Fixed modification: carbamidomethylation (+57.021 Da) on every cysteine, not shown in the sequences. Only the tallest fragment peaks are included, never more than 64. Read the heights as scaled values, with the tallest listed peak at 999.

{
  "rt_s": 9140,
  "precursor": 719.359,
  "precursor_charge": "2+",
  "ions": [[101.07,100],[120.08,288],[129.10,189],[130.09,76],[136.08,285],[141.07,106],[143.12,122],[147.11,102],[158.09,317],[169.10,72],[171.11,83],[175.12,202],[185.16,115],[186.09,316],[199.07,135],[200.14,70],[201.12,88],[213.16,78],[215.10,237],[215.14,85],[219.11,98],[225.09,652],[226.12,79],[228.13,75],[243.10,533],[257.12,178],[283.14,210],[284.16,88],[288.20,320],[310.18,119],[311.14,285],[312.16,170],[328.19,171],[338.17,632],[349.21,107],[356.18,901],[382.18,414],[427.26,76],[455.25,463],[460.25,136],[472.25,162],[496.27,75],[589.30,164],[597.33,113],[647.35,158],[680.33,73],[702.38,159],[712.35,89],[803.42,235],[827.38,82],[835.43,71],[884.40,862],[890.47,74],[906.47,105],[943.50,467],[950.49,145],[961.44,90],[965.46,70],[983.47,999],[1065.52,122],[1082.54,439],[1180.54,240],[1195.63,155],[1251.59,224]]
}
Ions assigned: y_1 +K = 147.11; y_3 +TT = 349.21; y_4 +F = 496.27; y_5 +T = 597.33; y_6 +D = 712.35; y_7 +D = 827.38; y_8 +G = 884.40; y_9 +V = 983.47; y_10 +V = 1082.54; y_11 +L = 1195.63; b_2 +[Delta:H(2)C(2)]-DT = 243.10; b_3 +L = 356.18; b_4 +V = 455.25; y_1-H2O = 129.10; y_1-NH3 = 130.09; y_9-H2O = 965.46; b_2-H2O = 225.09; b_3-H2O = 338.17; a_2 = 215.10; a_3 = 328.19; a_4 = 427.26; internal-LV-CO = 185.16; internal-LV = 213.16; internal-TL = 215.14; imm F = 120.08
Candidate: [Delta:H(2)C(2)]-DTLVVGDDTFTTK (confidence 85%) / another sequence or form (confidence 15%)
Modifications: an acetaldehyde adduct on the N-terminus
Share of listed intensity explained: 54%
Bonds covered: 10 of 12
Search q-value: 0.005
Measured neutral mass: 1436.703 Da
Residues the ladder does not order: D1-T2

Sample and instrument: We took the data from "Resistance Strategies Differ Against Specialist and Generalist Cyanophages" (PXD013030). Sample details: organism: Synechococcus; treatment: cyanophage infection. enzyme=trypsin. Setup: Q Exactive, HCD.